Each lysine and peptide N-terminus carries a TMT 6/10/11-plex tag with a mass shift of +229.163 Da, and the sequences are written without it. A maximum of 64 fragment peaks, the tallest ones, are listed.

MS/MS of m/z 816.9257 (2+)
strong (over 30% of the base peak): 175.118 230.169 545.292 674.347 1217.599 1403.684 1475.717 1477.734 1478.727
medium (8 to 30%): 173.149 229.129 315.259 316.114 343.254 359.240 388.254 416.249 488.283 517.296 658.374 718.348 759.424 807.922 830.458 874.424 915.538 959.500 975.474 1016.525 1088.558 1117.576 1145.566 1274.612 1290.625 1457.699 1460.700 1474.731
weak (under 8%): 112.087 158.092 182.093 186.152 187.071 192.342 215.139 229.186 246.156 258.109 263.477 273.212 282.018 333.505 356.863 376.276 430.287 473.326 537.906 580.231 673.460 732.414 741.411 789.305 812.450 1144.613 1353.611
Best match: WELTAEGEEIAR, very strong
Calculated monoisotopic mass: 1631.8358 Da
Precursor mass error: +0.6 ppm
Backbone bonds with an ion: 11 of 11
From protein: Phenylalanine--tRNA ligase alpha subunit (FARSA, A0A8C0TK37)
Residues: 61-72
Protein's organism: Canis lupus
Measured neutral mass: 1631.837 Da
Residues the ladder does not order: none
Matched peaks: 230.169 -> intact tag, 545.292 -> b(2)+, 1217.599 -> y(11)+, 175.118 -> y(1)+, 674.347 -> y(6)+, 1088.558 -> y(10)+, 1274.612 -> b(9)+, 1145.566 -> b(8)+, 658.374 -> b(3)+, 759.424 -> b(4)+, 388.254 -> a(1)+, 830.458 -> b(5)+, 807.922 -> precursor-H2O++, 1016.525 -> b(7)+, 975.474 -> y(9)+, 874.424 -> y(8)+, 416.249 -> b(1)+, 959.500 -> b(6)+, 359.240 -> y(3)+, 488.283 -> y(4)+, 517.296 -> a(2)+, 316.114 -> internal EGE, 1117.576 -> a(8)+, 229.129 -> y(2)-NH3+, 246.156 -> y(2)+, 812.450 -> b(5)-H2O+, 187.071 -> internal EG, 158.092 -> y(1)-NH3+, 741.411 -> b(4)-H2O+, 215.139 -> internal LT, 258.109 -> internal AEG, 112.087 -> imm R-NH3

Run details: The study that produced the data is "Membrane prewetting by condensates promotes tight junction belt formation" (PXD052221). The sample under study is from Canis lupus familiaris. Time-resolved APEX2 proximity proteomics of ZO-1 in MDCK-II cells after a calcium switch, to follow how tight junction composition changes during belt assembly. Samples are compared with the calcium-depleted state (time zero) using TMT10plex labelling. Recorded for this sample: strain: MDCK-II. Proteins were subjected to digestion with trypsin. Data were collected on Orbitrap Fusion Lumos.